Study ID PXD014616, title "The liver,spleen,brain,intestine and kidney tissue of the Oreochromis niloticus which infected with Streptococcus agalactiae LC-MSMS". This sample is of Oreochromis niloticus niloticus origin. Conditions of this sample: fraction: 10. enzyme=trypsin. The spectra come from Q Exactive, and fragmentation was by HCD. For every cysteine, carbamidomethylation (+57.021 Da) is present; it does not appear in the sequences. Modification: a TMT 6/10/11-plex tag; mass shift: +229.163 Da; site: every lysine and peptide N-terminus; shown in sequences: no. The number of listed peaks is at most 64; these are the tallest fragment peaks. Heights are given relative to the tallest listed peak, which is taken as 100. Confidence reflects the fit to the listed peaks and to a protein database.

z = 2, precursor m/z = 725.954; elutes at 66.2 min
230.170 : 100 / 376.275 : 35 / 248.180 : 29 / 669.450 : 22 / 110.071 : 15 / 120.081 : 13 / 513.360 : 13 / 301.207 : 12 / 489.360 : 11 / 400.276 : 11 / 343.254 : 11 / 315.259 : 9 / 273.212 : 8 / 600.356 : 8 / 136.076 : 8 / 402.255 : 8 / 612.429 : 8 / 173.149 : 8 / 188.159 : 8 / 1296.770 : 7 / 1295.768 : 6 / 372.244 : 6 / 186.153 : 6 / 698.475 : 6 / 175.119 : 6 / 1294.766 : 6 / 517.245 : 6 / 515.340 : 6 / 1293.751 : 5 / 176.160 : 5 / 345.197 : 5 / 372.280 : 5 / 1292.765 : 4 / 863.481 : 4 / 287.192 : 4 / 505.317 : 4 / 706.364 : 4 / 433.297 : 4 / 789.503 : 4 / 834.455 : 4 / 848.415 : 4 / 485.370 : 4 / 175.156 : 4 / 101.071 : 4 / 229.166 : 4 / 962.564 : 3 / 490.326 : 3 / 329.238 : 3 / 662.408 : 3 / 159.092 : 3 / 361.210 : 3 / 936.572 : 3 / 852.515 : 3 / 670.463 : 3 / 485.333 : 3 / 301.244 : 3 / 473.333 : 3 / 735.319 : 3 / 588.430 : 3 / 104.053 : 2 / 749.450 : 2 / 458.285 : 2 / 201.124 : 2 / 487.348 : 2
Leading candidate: ATIFSNVIK
Probability: 0.99
PTMs: only the fixed ones
Chemical formula: C62[13C]8H117N13[15N]2O17
Calculated mass: 1449.8961 Da
Matched intensity: 41%
Bond coverage: 7 of 8
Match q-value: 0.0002
From protein: G protein subunit alpha 13 (GNA13, I3JM18)
Location: 86-94
Observed mass: 1449.893 Da
Fragment annotation:
120.081 immonium F
230.170 cleaved tag
273.212 a1
301.207 b1
376.275 y1
402.255 b2
487.348 a3
489.360 y2
515.340 b3
588.430 y3
662.408 b4
789.503 y5
863.481 b6
936.572 y6